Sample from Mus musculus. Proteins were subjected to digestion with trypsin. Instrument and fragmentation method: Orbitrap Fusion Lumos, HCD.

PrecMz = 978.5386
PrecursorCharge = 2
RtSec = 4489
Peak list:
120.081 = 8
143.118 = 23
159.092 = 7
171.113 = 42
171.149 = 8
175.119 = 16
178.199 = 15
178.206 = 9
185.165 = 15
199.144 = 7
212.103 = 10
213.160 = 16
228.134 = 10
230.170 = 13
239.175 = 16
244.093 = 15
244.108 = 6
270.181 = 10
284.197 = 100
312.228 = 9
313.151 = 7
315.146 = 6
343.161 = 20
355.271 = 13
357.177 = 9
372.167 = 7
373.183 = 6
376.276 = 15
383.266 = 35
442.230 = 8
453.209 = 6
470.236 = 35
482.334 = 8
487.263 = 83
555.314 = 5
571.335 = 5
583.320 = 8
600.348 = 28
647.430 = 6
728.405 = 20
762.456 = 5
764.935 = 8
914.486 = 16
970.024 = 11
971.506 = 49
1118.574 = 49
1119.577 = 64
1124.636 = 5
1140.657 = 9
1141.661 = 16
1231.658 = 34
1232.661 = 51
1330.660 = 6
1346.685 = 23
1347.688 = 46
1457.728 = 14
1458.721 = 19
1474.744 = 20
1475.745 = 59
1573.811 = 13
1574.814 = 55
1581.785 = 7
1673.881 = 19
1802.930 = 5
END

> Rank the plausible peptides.
AVIVVQDIFGWQLPNTR
Conf.: very high

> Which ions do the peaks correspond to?
immonium F 120.081, a2 143.118, immonium W 159.092, b2 171.113, internal VV-CO 171.149, y1 175.119, internal VI-CO 185.165, internal VV 199.144, internal PN 212.103, internal VI 213.160, internal VQ 228.134, internal QD 244.093, internal GW 244.108, b3 284.197, internal VIV 312.228, internal PNT 313.151, internal WQ 315.146, internal VQD 343.161, a4 355.271, internal QDI 357.177, internal GWQ 372.167, y3-NH3 373.183, b4 383.266, internal VVQD 442.230, y4-NH3 470.236, b5 482.334, y4 487.263, y5-NH3 583.320, y5 600.348, y6 728.405, y7 914.486, parent-NH3++ 970.024, y8 971.506, y9 1118.574, y9 iso1 1119.577, y10 1231.658, y11 1346.685, y12-NH3 1457.728, y12-NH3 iso1 1458.721, y12 1474.744, y13 1573.811

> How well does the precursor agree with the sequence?
The calculated m/z is 978.5387, so the error is -0.1 ppm.

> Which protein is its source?
Carboxymethylenebutenolidase homolog (Cmbl, Q8R1G2), residues 44 to 60.

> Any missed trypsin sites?
No missed sites.

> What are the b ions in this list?
b2, b3, b4 and b5.